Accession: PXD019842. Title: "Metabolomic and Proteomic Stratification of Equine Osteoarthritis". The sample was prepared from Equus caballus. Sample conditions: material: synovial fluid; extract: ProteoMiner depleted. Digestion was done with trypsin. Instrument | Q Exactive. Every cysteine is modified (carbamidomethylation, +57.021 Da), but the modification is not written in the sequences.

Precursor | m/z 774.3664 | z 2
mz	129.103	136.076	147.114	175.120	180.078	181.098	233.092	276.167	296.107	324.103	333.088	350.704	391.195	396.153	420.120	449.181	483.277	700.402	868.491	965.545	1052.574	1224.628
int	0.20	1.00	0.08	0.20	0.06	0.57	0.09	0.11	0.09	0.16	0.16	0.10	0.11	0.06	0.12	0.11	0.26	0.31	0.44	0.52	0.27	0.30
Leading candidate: YCGDSPPAPIVSER
Confidence: confident, 99%
Modified residues: only the fixed ones
Calculated mass: 1546.7086 Da
Share of listed intensity explained: 74%
Backbone bonds with an ion: 7 of 13
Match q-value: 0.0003
Protein match: Procollagen C-endopeptidase enhancer 2 (PCOLCE2, A0A9L0S491)
Position in protein: 229-242
Species: Equus caballus
Identified fragments: 136.076 = Imm-Y; 175.120 = y1; 296.107 = a2; 324.103 = b2; 333.088 = internal-CGD; 391.195 = y3; 420.120 = internal-CGDS; 483.277 = y9 2+; 700.402 = y6; 868.491 = y8; 965.545 = y9; 1052.574 = y10; 1224.628 = y12